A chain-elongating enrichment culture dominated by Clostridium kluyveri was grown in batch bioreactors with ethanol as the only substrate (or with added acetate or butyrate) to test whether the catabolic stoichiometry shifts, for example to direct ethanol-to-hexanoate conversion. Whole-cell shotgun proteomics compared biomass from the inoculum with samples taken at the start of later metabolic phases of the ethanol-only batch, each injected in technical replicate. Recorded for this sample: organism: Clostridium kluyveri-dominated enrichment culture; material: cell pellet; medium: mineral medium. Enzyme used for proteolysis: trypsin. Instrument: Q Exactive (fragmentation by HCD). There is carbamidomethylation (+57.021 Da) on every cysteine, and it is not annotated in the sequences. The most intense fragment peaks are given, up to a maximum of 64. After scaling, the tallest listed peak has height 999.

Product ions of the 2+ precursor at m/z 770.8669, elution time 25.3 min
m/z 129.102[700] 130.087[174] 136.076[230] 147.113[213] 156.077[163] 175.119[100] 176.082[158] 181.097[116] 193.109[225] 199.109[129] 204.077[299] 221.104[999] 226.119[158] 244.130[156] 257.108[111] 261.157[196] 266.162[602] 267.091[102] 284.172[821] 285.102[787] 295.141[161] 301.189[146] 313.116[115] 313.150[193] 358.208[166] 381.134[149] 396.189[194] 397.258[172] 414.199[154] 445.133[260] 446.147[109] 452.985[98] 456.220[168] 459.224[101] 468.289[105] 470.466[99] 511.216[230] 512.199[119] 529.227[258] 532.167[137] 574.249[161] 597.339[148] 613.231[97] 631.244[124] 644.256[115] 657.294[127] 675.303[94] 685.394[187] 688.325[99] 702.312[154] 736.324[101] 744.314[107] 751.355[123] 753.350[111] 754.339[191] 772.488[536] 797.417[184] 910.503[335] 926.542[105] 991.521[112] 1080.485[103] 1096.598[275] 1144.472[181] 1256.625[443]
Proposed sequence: M(+15.99)HCSVLAEEAIHK
P(correct): 0.99
Mods: oxidation on M1; Monoisotopic mass: 1539.7174 Da; Precursor error: +1.2 ppm; Explained intensity: 54%; Bond coverage: 10 of 12; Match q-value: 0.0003; Measured neutral mass: 1539.719 Da; Order not shown by the fragments: M1-H2, A7-E8
Fragment ions: 221.104 b2-CH4SO; 284.172 y2; 285.102 b2; 129.102 y1-H2O; 266.162 y2-H2O; 1256.625 y11; 910.503 y8; 1096.598 y10; 445.133 b3; 147.113 y1; 797.417 y7; 1144.472 b10; 130.087 y1-NH3; 397.258 y3; 381.134 b3-CH4SO; 597.339 y5; 532.167 b4; 631.244 b5; 751.355 b7-CH4SO; 257.108 a2; 744.314 b6; 468.289 y4; 1080.485 b10-CH4SO; 267.091 b2-H2O; 613.231 b5-H2O